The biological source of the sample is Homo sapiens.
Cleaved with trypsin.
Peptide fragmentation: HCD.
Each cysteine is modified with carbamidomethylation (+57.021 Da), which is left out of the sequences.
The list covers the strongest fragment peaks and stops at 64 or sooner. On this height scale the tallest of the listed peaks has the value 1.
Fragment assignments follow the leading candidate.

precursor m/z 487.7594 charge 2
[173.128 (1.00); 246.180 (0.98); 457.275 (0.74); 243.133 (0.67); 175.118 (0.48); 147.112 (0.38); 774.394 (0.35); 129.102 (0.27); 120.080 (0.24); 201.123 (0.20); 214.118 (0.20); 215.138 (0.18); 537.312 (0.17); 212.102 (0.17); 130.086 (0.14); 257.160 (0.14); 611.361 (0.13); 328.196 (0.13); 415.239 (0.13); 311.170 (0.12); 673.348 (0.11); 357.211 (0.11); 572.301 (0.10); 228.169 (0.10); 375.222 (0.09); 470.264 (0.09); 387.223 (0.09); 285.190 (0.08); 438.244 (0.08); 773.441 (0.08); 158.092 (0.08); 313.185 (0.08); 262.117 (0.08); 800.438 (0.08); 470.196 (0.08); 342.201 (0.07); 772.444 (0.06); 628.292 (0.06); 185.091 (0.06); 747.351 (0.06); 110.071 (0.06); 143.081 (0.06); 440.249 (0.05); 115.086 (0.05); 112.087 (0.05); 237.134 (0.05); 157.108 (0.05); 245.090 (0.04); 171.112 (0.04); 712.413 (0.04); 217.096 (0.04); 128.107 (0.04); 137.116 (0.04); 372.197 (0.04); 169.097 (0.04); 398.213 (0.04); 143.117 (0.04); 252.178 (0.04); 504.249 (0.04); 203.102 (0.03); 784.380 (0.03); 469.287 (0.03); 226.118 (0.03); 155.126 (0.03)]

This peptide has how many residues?
It contains 9 residues.

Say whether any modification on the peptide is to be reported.
No, none to report.

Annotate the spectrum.
129.102 (y1-H2O); 130.086 (y1-NH3); 147.112 (y1); 173.128 (a2); 185.091 (internal TT-H2O); 201.123 (b2); 203.102 (internal TT); 212.102 (internal PN); 214.118 (internal NV); 215.138 (internal LT); 228.169 (y2-H2O); 246.180 (y2); 311.170 (internal PNV); 440.249 (y4-NH3); 457.275 (y4); 572.301 (y5); 673.348 (y6); 774.394 (y7)

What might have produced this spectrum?
SLTTDPNVK (99%)

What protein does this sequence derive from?
Ubiquitin carboxyl-terminal hydrolase 38 (USP38, Q8NB14), residues 255 to 263.